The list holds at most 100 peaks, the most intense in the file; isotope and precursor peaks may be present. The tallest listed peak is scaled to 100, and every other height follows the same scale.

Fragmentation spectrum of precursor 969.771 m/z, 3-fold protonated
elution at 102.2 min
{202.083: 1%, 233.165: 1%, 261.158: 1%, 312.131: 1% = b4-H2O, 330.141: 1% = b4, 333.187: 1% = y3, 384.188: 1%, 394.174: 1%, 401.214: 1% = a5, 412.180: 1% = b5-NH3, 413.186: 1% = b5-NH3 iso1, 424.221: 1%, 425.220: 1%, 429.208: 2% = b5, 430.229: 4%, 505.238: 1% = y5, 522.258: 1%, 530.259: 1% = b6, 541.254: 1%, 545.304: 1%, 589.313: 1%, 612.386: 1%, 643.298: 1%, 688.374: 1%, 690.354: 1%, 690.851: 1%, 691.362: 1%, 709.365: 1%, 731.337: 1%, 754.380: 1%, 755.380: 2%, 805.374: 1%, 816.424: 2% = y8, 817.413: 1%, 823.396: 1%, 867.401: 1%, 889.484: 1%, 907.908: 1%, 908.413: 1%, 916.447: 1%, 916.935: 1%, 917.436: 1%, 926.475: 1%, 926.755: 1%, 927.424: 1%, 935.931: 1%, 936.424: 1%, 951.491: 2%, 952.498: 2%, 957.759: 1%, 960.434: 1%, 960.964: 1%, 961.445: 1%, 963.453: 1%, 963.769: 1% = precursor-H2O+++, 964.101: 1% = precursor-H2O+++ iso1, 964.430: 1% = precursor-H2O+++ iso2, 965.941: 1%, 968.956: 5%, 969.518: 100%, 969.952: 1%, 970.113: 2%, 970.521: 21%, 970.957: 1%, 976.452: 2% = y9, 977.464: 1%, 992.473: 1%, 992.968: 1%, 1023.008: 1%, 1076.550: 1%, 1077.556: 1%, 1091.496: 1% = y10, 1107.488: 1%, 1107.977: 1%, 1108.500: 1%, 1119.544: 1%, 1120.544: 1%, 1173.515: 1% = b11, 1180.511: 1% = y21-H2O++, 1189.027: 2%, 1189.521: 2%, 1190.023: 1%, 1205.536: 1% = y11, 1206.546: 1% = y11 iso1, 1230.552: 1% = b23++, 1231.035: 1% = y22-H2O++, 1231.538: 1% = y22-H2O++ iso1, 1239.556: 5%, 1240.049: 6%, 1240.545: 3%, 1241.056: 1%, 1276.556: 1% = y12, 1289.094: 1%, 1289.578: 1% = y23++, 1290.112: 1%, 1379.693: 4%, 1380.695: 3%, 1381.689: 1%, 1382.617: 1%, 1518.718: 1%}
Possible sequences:
1. GASNVTYDDIHNTGK(cm)ANDC(cam)PTIGDSAR [long shot]
Measured neutral mass: 2906.291 Da

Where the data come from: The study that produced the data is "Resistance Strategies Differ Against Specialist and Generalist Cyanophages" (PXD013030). Experimental condition: organism: Synechococcus; treatment: cyanophage infection. For digestion, trypsin was used. MS instrument: Q Exactive | fragmentation: HCD.